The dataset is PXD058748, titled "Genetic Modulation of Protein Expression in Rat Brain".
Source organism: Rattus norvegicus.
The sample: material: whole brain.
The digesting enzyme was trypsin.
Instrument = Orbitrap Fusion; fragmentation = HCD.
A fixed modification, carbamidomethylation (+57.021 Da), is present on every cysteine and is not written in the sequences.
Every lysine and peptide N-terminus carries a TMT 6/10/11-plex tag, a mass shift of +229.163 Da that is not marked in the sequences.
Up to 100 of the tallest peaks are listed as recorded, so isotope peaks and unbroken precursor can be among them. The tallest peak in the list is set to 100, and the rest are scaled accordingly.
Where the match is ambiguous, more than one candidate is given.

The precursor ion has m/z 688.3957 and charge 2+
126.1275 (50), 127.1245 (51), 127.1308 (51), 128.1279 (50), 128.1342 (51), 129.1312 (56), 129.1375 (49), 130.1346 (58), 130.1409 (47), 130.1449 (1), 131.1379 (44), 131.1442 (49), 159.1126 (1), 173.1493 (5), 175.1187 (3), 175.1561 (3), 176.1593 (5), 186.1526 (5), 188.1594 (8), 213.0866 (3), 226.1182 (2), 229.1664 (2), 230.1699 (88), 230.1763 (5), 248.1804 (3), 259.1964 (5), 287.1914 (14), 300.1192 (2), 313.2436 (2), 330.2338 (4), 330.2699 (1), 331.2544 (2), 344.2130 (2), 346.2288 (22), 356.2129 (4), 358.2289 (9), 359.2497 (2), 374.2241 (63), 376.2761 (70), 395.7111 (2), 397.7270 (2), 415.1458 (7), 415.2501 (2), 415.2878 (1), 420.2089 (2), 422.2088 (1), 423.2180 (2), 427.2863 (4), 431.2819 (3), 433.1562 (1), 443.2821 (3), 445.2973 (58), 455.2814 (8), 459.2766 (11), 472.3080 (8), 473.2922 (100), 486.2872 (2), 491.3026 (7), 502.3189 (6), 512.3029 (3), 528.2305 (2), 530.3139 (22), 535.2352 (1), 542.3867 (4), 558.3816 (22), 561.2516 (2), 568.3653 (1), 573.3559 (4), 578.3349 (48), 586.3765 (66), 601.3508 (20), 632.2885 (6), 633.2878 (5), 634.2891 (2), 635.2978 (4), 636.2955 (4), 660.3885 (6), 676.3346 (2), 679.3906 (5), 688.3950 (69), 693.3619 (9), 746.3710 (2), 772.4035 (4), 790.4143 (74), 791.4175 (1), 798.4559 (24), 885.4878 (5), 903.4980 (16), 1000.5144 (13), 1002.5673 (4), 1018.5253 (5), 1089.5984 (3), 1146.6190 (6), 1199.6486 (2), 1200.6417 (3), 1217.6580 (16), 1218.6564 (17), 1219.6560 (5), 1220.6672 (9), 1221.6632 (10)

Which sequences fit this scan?
GSVLPDSDK
Conf.: high, 99%

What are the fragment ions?
reporter ion: 126.1275
reporter ion: 127.1245
reporter ion: 127.1308
reporter ion: 128.1279
reporter ion: 128.1342
reporter ion: 129.1312
reporter ion: 129.1375
reporter ion: 130.1346
reporter ion: 130.1409
reporter ion: 130.1449
reporter ion: 131.1379
reporter ion: 131.1442
internal PD: 213.0866
tag ion: 230.1699
a1: 259.1964
b1: 287.1914
internal PDS: 300.1192
a2: 346.2288
b2-H2O: 356.2129
y1-NH3: 359.2497
b2: 374.2241
y1: 376.2761
y5^2: 395.7111
internal PDSD: 415.1458
a3: 445.2973
b3-H2O: 455.2814
b3: 473.2922
y2: 491.3026
a4: 558.3816
b4-H2O: 568.3653
y3: 578.3349
b4: 586.3765
y4-NH3: 676.3346
parent-H2O^2: 679.3906
parent^2: 688.3950
y4: 693.3619
y5-H2O: 772.4035
y5: 790.4143
y5 iso1: 791.4175
b6: 798.4559
b7: 885.4878
y6: 903.4980
b8: 1000.5144
y7: 1002.5673
y8: 1089.5984

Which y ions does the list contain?
y1, y2, y3, y4, y5, y6, y7 and y8.